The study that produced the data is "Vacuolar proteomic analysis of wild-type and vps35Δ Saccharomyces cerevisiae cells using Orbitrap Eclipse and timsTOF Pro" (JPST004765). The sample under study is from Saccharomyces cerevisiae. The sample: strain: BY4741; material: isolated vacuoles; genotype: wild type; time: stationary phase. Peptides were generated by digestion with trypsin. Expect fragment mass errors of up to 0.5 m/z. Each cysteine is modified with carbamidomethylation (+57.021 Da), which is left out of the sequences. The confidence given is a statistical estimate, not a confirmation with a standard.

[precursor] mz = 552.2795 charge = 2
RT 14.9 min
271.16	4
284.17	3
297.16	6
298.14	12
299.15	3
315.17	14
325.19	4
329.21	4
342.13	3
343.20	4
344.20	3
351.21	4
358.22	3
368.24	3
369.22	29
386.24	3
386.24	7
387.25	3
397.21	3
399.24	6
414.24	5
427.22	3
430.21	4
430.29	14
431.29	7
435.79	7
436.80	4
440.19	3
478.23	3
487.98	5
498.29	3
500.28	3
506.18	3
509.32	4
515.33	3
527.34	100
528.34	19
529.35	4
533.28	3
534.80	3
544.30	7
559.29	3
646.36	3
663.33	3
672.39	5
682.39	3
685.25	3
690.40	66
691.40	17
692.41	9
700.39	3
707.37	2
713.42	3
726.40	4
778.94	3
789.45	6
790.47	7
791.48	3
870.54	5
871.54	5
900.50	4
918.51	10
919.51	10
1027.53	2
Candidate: ANEVYPPWK
Confidence: 99%
Mods: none; Formula: C53H74N12O14; Monoisotopic mass: 1102.5447 Da; Error: -0.3 ppm; Matched intensity: 57%; Bond coverage: 5 of 8; Protein: Vacuolar transporter chaperone complex subunit 2 (VTC2, P43585); Precursor neutral mass: 1102.544 Da; Termini: one end was not made by the enzyme; Stretches of unproven order: A1-N2, P7-K9
Peak assignments:
ion	m/z
y(4)	527.34
y(5)	690.40
y(4) iso1	528.34
y(5) iso1	691.40
y(3)	430.29
b(3)	315.17
b(3)-NH3	298.14
y(7)	918.51
y(6)	789.45
b(3)-H2O	297.16
y(5)-H2O	672.39
b(4)	414.24
y(7)-H2O	900.50
b(4)-NH3	397.21
a(6)	646.36
b(5)-H2O	559.29